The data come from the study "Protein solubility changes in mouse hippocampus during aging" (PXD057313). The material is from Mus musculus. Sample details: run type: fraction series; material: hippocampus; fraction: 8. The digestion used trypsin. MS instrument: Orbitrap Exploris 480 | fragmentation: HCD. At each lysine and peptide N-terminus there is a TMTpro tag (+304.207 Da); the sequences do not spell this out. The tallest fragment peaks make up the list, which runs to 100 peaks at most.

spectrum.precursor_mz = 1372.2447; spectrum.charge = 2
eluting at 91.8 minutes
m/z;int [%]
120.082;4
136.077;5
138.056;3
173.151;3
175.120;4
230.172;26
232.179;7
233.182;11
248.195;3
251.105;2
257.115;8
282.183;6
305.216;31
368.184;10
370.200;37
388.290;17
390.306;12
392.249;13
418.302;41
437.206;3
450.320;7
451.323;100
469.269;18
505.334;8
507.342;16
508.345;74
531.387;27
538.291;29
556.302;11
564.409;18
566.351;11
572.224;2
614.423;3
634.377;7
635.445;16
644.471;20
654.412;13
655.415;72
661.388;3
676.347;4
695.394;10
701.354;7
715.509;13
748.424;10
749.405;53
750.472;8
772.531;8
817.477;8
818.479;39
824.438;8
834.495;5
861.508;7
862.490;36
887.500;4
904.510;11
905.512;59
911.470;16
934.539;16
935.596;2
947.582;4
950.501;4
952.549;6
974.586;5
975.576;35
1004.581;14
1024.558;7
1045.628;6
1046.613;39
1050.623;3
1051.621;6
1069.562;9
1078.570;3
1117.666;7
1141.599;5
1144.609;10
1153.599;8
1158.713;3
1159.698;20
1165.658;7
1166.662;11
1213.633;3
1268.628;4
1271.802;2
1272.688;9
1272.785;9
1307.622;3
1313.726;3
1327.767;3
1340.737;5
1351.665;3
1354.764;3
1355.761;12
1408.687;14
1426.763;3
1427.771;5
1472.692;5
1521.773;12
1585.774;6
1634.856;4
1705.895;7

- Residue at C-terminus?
  Lysine, symbol K.

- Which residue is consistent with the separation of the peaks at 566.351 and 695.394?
  Taking the difference yields 129.043, in agreement with glutamate (E), residue mass 129.043.

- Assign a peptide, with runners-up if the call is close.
  #1 SLQDIIAILGM(+15.99)DELSEEDK (high, 99%)

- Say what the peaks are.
  intact tag 305.216, b1 392.249, y1 451.323, b2 505.334, y2 566.351, y3 695.394, b4 748.424, y4 824.438, b5 861.508, y5 911.470, b6 974.586, y6 1024.558, b7 1045.628, y7 1153.599, b8 1158.713, y8 1268.628, b9 1271.802, y9-64 1351.665, y10-64 1408.687, y10 1472.692, y11-64 1521.773, y11 1585.774, y12-64 1634.856, y13-64 1705.895

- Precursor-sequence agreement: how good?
  m/z (calc) = 1372.2320; error = +9.3 ppm.